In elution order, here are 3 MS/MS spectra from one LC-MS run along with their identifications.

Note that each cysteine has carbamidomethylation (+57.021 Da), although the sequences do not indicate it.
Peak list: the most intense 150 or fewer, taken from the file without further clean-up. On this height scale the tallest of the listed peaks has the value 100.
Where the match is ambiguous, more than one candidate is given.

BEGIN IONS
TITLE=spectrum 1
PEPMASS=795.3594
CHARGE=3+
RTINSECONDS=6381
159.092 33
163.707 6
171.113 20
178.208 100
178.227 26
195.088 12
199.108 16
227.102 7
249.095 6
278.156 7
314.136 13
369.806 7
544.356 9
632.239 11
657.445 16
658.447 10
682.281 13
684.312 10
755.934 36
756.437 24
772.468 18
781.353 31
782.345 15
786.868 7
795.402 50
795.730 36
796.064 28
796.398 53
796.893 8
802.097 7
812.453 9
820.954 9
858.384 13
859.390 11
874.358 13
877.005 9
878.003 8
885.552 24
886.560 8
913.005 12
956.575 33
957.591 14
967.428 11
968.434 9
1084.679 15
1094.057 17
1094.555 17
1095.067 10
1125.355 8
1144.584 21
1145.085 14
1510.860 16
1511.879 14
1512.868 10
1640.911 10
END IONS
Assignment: HGTDDGVVWMNWKGSWYSMK
Certainty: 0.90
Ion assignments: 278.156 y2 +MK, 858.384 y7, 195.088 b2 +HG, 682.281 b7, 781.353 b8 +V, 967.428 b9 +W, 159.092 imm W, 859.390 y7 iso1, 968.434 b9 iso1

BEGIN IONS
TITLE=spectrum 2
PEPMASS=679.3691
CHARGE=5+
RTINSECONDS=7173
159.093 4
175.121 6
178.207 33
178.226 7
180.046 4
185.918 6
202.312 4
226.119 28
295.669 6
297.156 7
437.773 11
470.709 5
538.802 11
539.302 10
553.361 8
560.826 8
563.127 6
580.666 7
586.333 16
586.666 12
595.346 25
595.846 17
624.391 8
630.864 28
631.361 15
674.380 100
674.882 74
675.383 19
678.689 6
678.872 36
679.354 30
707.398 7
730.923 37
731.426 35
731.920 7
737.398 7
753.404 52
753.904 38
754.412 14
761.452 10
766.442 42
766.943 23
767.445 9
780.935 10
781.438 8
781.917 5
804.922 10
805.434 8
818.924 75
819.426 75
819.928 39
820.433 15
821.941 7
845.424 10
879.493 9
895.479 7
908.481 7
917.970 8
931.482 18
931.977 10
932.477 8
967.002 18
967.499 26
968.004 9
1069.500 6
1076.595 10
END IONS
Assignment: KVADALTLAVGHVDDMPQALSALSDLHAHKLR
Certainty: 0.90
Ion assignments: 175.121 y1 +R, 553.361 y4 +HKL, 624.391 y5 +A, 761.452 y6 +H, 437.773 y7(2+) +L, 1076.595 y9 +SD, 538.802 y9(2+), 595.346 y10(2+) +L, 630.864 y11(2+) +A, 674.380 y12(2+) +S, 730.923 y13(2+) +L, 766.442 y14(2+) +A, 586.333 y16(3+) +PQ, 753.404 b15(2+), 818.924 b16(2+) +M, 931.482 b18(2+) +PQ, 967.002 b19(2+) +A, 226.119 internal-PQ, 297.156 internal-PQA, 539.302 y9(2+) iso1, 586.666 y16(3+) iso1, 595.846 y10(2+) iso1, 631.361 y11(2+) iso1, 674.882 y12(2+) iso1, 675.383 y12(2+) iso2, 731.426 y13(2+) iso1, 753.904 b15(2+) iso1, 754.412 b15(2+) iso2, 766.943 y14(2+) iso1, 767.445 y14(2+) iso2, 819.426 b16(2+) iso1, 819.928 b16(2+) iso2, 820.433 b16(2+) iso3, 931.977 b18(2+) iso1, 932.477 b18(2+) iso2, 967.499 b19(2+) iso1, 968.004 b19(2+) iso2

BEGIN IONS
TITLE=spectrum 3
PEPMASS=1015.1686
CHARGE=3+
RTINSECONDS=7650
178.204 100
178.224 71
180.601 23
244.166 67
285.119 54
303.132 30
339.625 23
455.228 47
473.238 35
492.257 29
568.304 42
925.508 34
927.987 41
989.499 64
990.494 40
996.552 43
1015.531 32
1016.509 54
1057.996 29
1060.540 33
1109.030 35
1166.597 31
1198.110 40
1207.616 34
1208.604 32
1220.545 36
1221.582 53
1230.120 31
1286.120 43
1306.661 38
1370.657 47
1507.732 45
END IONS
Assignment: AVSGGTIQIENGYFVHYFAPEGLTTM[+15.9949]PK
Certainty: 0.90
Ion assignments: 244.166 y2 +PK, 492.257 y4 +TM[+15.9949], 989.499 y9, 1060.540 y10 +A, 1207.616 y11 +F, 1370.657 y12 +Y, 1507.732 y13 +H, 1109.030 y19(2+), 1286.120 y22(2+) +IQI, 473.238 b6, 925.508 y9-64, 455.228 b6-18, 568.304 b7-18, 303.132 internal-SGGT, 990.494 y9 iso1

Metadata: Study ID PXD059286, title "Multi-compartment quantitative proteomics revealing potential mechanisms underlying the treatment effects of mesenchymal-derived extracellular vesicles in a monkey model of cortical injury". Sample origin: Macaca mulatta. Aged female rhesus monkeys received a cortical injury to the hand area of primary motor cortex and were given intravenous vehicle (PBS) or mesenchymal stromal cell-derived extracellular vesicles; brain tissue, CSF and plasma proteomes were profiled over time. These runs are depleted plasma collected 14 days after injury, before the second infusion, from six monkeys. Sample conditions: material: depleted plasma; health: cortical injury of primary motor cortex; time: 14 days after injury (before second infusion). Digestion of the proteins employed trypsin. Instrument: Orbitrap Fusion Lumos (fragmentation by HCD).